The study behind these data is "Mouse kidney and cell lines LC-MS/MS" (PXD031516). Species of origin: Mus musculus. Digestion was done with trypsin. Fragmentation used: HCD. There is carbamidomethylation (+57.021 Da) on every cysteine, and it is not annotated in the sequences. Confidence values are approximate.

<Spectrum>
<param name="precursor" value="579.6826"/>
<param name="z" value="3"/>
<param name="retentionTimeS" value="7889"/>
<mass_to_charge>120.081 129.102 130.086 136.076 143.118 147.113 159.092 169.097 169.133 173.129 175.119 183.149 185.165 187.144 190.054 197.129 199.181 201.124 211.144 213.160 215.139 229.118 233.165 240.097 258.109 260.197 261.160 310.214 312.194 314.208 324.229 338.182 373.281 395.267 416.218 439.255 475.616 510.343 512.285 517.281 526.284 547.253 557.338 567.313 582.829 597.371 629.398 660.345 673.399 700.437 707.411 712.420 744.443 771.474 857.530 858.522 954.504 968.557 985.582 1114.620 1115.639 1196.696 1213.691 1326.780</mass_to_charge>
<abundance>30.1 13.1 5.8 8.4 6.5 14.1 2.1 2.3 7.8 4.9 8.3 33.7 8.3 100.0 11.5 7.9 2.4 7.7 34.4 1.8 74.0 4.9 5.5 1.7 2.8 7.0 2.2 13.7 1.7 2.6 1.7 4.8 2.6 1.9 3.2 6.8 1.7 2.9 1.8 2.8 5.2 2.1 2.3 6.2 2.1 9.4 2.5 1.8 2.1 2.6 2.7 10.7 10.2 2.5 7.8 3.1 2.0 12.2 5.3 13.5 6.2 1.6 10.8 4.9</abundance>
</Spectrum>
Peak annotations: 147.11 y1, 260.20 y2, 373.28 y3, 187.14 y3^2, 510.34 y4, 597.37 y5, 744.44 y6, 857.53 y7, 985.58 y8, 1114.62 y9, 1213.69 y10, 1326.78 y11, 712.42 y12^2, 215.14 b2, 314.21 b3, 129.10 y1-18, 130.09 y1-17, 968.56 y8-17, 197.13 b2-18, 183.15 int(PL-28), 185.17 int(LV-28), 201.12 int(VE-28), 211.14 int(PL), 213.16 int(LV), 229.12 int(VE), 233.17 int(LF-28), 240.10 int(EQ-18), 258.11 int(EQ), 261.16 int(LF), 310.21 int(LVP), 338.18 int(SHL), 439.26 int(PLVE), 567.31 int(PLVEQ), 120.08 immonium F
Possible identities: {"TLVPLVEQLFSHLLK": "99%"}
Chemical formula: C83H137N19O21
Calculated monoisotopic mass: 1736.0236 Da
Share of listed intensity explained: 82%
Backbone bonds with an ion: 13 of 14
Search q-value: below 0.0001
From protein: Huntingtin (Htt, P42859)
Protein's organism: Mus musculus
Precursor neutral mass: 1736.026 Da
Residues whose order the peaks leave open: T1-L2